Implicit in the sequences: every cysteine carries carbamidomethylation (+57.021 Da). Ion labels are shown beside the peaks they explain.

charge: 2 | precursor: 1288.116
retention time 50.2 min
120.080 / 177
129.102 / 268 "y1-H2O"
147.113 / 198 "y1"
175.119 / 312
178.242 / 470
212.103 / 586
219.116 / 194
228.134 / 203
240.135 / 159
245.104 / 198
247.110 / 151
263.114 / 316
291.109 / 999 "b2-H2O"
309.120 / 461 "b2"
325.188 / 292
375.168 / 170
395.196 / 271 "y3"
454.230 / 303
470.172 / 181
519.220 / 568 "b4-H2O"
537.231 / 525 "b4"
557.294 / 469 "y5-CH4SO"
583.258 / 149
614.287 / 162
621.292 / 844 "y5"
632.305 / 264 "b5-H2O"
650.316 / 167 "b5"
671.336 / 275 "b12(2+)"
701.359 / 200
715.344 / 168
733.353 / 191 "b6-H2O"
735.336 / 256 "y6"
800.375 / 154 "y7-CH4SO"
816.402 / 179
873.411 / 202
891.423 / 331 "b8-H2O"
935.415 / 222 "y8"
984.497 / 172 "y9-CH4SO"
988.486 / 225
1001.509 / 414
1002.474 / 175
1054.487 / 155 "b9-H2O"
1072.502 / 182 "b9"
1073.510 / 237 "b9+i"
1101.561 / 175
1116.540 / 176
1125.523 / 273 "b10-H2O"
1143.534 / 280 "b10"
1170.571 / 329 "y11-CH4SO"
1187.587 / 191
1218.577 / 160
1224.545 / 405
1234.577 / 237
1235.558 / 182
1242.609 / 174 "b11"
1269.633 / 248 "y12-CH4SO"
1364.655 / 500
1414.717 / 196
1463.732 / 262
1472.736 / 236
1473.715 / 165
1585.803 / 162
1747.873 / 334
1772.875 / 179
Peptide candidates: {"(+42.01)-EHIDLTGTYAVVGEIAENPETM(+15.99)K": "moderate, 75%"}
Precursor neutral mass: 2574.217 Da

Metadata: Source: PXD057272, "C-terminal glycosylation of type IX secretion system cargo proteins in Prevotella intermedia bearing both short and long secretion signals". Sample species: Prevotella intermedia ATCC 25611 = DSM 20706. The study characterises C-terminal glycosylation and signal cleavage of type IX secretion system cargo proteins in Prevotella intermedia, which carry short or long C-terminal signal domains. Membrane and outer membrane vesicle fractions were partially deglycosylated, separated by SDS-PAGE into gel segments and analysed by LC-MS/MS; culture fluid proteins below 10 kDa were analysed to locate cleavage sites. The peptides result from digestion with trypsin. MS/MS acquired on Orbitrap Fusion Lumos.